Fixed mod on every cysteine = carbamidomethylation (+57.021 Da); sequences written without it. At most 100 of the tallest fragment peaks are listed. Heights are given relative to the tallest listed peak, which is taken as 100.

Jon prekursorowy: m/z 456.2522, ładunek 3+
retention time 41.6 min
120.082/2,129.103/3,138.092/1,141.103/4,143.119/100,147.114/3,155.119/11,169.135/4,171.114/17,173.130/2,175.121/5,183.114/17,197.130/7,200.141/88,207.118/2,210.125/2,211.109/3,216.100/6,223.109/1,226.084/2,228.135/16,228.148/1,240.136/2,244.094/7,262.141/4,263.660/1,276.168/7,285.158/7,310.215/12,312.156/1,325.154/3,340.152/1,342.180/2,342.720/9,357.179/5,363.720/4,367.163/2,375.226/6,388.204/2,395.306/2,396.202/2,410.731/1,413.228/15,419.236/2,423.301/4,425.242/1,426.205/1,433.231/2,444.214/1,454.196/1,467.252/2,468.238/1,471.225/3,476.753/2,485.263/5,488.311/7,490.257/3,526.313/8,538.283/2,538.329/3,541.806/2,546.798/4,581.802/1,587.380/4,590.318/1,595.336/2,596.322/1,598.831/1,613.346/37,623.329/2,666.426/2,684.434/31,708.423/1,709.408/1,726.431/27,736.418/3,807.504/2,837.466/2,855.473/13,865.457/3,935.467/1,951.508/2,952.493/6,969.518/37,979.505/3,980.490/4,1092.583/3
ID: GININELSLHTR (99%)
Modifications: none
Chemical formula: C58H99N19O19
Mass error: -1.2 ppm
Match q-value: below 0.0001
From protein: Integrin-linked protein kinase (LOC113497766, A0A7E5VY61)
Protein positions: 186-197
Residues whose order the peaks leave open: G1-I2
Interpreted peaks: a2 = 143.119, b2 = 171.114, y1 = 175.121, internal-IN-CO = 200.141, y3 2+ = 207.118, internal-NE-CO = 216.100, internal-NE-H2O = 226.084, internal-IN = 228.135, internal-NE = 244.094, y4 2+ = 263.660, y2 = 276.168, b3 = 285.158, internal-NIN = 342.180, internal-INE = 357.179, y6 2+ = 363.720, y3-NH3 = 396.202, y3 = 413.228, y7-H2O 2+ = 419.236, internal-NELS = 444.214, internal-NINE = 471.225, y8-NH3 2+ = 476.753, y8 2+ = 485.263, y4 = 526.313, y9 2+ = 541.806, y10-NH3 2+ = 590.318, y5-H2O = 595.336, y5-NH3 = 596.322, y10 2+ = 598.831, y5 = 613.346, y6-H2O = 708.423, y6-NH3 = 709.408, y6 = 726.431, y7-H2O = 837.466, y7 = 855.473, y8-H2O = 951.508, y8-NH3 = 952.493, y8 = 969.518

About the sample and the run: The sample was prepared from Trichoplusia ni. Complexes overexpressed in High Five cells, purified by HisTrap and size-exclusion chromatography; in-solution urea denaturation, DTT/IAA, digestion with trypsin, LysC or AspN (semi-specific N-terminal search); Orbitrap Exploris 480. Sample details: strain: High Five cells; material: purified recombinant human UBR4/KCMF1/CALM1 complex with copurified insect proteins; extract: HisTrap affinity and size-exclusion purification. Proteolysis was carried out with trypsin. Spectra from Orbitrap Exploris 480, fragmentation method HCD.